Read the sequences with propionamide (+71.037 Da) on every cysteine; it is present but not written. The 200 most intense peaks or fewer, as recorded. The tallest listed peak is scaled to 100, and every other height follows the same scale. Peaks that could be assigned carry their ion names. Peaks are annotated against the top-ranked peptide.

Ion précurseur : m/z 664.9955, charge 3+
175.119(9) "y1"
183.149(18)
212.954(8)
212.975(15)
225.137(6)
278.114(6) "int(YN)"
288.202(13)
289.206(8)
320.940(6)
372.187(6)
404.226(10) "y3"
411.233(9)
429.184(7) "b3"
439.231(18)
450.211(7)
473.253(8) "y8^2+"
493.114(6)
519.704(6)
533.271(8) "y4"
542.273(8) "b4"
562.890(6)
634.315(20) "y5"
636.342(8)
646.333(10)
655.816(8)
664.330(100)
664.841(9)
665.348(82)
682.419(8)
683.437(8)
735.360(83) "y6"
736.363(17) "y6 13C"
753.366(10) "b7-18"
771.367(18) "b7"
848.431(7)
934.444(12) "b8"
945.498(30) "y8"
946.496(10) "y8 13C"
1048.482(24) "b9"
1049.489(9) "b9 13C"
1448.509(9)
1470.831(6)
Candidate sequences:
1. YQHLSAAYNPITTETQR (confidence 0.99)
PTMs: none; Elemental formula: C87H133N25O29; Precursor mass error: -2.7 ppm; Backbone bonds with an ion: 10 of 16; Organism: Bos taurus; Neutral mass: 1991.965 Da; Residues the ladder does not order: Y1-H3, S5-A7, P10-I11, T15-Q16

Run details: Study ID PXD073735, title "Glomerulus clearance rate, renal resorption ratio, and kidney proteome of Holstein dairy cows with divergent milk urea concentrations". Origin (species): Bos taurus. Experimental condition: strain: German Holstein; material: kidney cortex and medulla; medium: total mixed ration, 15% crude protein. Proteins were subjected to digestion with trypsin. Mass spectrometer: Q Exactive HF.